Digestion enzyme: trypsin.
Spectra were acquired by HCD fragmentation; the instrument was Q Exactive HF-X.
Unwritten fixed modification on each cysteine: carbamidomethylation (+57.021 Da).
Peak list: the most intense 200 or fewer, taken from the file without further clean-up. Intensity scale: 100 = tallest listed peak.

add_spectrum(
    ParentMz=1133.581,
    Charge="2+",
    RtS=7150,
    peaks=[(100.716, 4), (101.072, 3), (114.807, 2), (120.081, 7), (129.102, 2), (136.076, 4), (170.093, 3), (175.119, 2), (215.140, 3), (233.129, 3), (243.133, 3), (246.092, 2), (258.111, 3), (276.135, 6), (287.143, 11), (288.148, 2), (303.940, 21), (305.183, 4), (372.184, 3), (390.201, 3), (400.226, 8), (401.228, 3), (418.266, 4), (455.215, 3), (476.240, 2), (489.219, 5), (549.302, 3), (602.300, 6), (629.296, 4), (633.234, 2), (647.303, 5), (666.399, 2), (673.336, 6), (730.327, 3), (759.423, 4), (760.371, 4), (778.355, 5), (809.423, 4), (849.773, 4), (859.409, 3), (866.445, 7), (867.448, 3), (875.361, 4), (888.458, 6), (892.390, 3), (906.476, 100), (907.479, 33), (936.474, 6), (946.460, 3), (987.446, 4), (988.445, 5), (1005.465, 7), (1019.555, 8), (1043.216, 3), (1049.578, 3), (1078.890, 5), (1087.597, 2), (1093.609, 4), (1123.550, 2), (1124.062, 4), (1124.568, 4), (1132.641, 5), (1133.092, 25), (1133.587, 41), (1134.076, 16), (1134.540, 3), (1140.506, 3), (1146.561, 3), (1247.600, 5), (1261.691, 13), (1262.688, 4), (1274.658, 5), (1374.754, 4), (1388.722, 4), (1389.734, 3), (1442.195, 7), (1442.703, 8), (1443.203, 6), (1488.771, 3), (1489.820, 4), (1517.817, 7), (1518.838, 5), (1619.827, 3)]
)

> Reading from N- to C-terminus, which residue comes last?
Residue: lysine (K).

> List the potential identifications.
ELFQEMNIELIPPYMIASK
Match confidence: firm, 99%

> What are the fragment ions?
101.072: Q immonium, 120.081: F immonium, 129.102: y_1-H2O, 136.076: Y immonium, 215.140: a_2, 243.133: b_2, 246.092: internal-MN, 276.135: internal-FQ, 305.183: y_3, 372.184: b_3-H2O, 390.201: b_3, 418.266: y_4, 489.219: internal-PPYM, 549.302: y_5, 602.300: internal-PPYMI, 629.296: b_5-H2O, 647.303: b_5, 673.336: internal-PPYMIA, 778.355: b_6, 809.423: y_7, 866.445: y_15-NH3++, 875.361: b_7-NH3, 888.458: y_8-H2O, 892.390: b_7, 906.476: y_8, 907.479: y_8 iso1, 987.446: b_8-H2O, 988.445: b_8-NH3, 1005.465: b_8, 1019.555: y_9, 1247.600: b_10, 1261.691: y_11, 1262.688: y_11 iso1, 1374.754: y_12, 1619.827: y_14

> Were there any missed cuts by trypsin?
Missed sites: 0.

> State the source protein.
Actin-like protein 6A (Actl6a, Q9Z2N8), residues 208 to 226.

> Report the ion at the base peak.
m/z 906.476 = y_8; the last 8 residues (PPYMIASK), charge 1+.